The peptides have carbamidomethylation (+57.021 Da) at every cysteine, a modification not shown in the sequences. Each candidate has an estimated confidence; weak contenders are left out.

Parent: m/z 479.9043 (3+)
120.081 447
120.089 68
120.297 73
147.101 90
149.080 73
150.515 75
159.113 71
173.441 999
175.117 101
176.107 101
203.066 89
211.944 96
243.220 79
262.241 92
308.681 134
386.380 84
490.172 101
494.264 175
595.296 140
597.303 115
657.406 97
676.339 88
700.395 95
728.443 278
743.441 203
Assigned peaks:
| m/z | ion |
|---|---|
| 120.081 | F immonium |
| 175.117 | y1 |
| 308.681 | y5^2+ |
| 494.264 | y8^2+ |
| 595.296 | y10^2+ |
Candidate: FTSDLEEGRLDR [90%]
Molecular formula: C60H96N18O23 | Calculated monoisotopic mass: 1436.6896 Da | Precursor mass error: +1.0 ppm | Cleavages seen: 4 of 11 | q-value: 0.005 | From protein: Signal-induced proliferation-associated 1-like protein 2 (Sipa1l2, Q80TE4) | Protein positions: 308-319 | Organism: Mus musculus | Order taken from the database: F1-T2, S3-D4, L5-E7, G8-D11

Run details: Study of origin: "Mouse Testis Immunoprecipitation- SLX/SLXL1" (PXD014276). organism=Mus musculus. Conditions of this sample: material: testis lysate; treatment: SLX/SLXL1 antibody immunoprecipitation. The protein sample was treated with trypsin for digestion. Fragmented by HCD.